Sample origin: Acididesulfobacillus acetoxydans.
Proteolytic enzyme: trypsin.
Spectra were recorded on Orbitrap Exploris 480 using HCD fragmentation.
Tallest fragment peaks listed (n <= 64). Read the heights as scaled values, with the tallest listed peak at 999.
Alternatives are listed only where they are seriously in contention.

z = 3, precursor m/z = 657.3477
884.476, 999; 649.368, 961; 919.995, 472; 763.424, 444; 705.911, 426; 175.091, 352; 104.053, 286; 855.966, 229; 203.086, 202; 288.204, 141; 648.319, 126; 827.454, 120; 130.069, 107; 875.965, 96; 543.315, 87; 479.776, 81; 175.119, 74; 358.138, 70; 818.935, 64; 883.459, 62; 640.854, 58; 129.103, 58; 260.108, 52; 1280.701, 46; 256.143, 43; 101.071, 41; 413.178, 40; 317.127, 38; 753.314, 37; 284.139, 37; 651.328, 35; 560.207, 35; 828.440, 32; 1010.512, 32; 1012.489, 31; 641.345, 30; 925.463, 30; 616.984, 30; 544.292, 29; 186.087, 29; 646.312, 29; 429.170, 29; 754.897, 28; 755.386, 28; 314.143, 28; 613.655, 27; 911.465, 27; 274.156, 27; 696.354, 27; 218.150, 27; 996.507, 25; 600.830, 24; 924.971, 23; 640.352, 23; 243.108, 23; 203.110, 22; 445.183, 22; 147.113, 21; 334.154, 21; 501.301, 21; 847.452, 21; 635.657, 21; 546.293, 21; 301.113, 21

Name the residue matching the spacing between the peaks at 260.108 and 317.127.
Peak-to-peak difference 57.019; matches glycine (G), residue mass 57.021.

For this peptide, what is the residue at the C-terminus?
Arginine (R).

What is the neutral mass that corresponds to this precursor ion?
1969.021 Da, the result of (m/z minus 1.00728) times 3.

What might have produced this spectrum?
MAGGQDIPIEERAGKEIR
P(correct): 99%
Runners-up: none close

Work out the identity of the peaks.
y16²⁺ 884.476, y11²⁺ 649.368, y17²⁺ 919.995, y13²⁺ 763.424, y12²⁺ 705.911, a2 175.091, Imm-M 104.053, y15²⁺ 855.966, b2 203.086, y2 288.204, y14²⁺ 827.454, y16-NH3²⁺ 875.965, y8²⁺ 479.776, y1 175.119, int. GGQD 358.138, y14-NH3²⁺ 818.935, y11-NH3²⁺ 640.854, b3 260.108, y11-NH3 1280.701, Imm-Q 101.071, b4 317.127, b10 1012.489, y9²⁺ 544.292, int. GQ 186.087, int. GGQ 243.108, b5 445.183, y15-NH3²⁺ 847.452, int. GQD 301.113

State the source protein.
Methylthioribose-1-phosphate isomerase (mtnA, A0A8S0X6P2), residues 276 to 293.